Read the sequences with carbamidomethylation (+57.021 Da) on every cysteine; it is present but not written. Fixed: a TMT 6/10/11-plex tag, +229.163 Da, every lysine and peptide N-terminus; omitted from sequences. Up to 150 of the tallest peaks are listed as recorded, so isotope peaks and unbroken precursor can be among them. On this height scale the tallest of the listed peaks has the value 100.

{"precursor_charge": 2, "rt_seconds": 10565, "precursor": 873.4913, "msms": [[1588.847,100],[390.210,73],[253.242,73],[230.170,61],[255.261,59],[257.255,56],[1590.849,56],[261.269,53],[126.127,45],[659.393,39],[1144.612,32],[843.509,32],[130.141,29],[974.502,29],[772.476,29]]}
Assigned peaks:
390.210	y4
974.502	y9
1144.612	y11 +GI
659.393	b5
772.476	b6 +I
843.509	b7 +A
230.170	whole tag
126.127	reporter ion
130.141	reporter ion
Top candidate: ATSLGIAVLWDGGTR 0.90
Error: +0.3 ppm
Matched intensity: 48%
Measured neutral mass: 1744.968 Da

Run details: This one is from Mytilus galloprovincialis. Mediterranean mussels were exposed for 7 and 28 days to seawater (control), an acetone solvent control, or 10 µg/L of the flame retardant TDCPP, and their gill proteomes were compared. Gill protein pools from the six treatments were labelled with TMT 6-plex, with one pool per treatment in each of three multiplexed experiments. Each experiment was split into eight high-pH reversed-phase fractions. Experimental condition: run type: fraction series; material: gills; mixed conditions: control, solvent control (acetone) and TDCPP 10 µg/L at 7 and 28 days; extract: high pH reversed-phase peptide fraction; fraction: fraction 7. Enzymatic digestion was performed using trypsin. Spectra from LTQ Orbitrap Elite.